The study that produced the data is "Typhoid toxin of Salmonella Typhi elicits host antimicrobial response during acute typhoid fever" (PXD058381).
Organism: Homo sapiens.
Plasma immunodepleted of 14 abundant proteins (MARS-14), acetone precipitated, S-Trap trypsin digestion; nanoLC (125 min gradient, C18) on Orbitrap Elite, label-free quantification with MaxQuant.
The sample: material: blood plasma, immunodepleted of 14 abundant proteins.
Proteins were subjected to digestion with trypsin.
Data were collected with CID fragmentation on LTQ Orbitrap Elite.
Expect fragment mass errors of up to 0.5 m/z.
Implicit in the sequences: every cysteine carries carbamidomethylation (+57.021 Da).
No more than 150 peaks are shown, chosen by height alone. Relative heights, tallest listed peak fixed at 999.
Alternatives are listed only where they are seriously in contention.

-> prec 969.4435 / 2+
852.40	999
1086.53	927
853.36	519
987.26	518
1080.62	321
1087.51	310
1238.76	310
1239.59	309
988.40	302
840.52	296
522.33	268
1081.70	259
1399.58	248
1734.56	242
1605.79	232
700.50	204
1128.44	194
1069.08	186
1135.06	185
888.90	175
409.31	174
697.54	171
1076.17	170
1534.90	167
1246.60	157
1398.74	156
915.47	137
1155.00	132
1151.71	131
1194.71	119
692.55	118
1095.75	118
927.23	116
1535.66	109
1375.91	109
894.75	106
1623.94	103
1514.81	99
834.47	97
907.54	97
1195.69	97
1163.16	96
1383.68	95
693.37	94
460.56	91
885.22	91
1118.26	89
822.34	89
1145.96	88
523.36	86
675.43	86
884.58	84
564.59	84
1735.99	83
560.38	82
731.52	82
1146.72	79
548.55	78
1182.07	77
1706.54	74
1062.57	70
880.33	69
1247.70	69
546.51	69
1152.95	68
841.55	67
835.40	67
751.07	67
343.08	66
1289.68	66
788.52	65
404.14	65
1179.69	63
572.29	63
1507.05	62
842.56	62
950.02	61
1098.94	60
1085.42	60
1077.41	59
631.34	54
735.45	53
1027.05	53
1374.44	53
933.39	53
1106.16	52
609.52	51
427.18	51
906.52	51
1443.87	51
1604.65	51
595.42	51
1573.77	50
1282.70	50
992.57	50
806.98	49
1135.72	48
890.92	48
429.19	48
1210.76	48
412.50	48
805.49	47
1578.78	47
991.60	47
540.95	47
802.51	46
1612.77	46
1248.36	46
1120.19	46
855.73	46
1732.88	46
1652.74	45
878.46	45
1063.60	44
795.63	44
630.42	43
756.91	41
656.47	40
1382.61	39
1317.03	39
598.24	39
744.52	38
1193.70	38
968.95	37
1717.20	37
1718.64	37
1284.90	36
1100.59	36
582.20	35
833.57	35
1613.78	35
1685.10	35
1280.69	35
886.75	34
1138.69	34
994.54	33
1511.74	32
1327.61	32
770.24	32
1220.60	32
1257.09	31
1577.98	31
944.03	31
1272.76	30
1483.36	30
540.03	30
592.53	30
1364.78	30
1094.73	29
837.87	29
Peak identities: 404.14 -> y4, 692.55 -> y6 +QC, 852.40 -> y7 +C, 1080.62 -> y9 +EV, 1151.71 -> y10 +A, 1238.76 -> y11 +S, 1398.74 -> y12 +C, 1511.74 -> y13 +L, 1612.77 -> y14 +T, 427.18 -> b4, 700.50 -> b6 +LC, 987.26 -> b9 +SAE, 1086.53 -> b10 +V, 1246.60 -> b11 +C, 1534.90 -> b13 +QC, 1605.79 -> b14 +A, 675.43 -> y6-NH3, 834.47 -> y7-H2O, 933.39 -> y8-H2O, 1062.57 -> y9-H2O, 1220.60 -> y11-H2O, 409.31 -> b4-H2O, 522.33 -> b5-H2O, 840.52 -> b8-H2O, 523.36 -> b5-H2O M+1, 841.55 -> b8-H2O M+1, 853.36 -> y7 M+1, 988.40 -> b9 M+1, 1081.70 -> y9 M+1, 1087.51 -> b10 M+1, 1247.70 -> b11 M+1, 1613.78 -> y14 M+1
Call: [+27.9949]-LLATLCSAEVCQCAEGK 90%
Modified residues: formylation on the N-terminus
Molecular formula: C78H132N22O29S3
Precursor mass error: +1.6 ppm
Intensity explained: 46%
Cleavages seen: 11 of 16
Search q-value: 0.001
Measured neutral mass: 1936.872 Da
Order not shown by the fragments: L1-A3, Q12-C13, E15-K17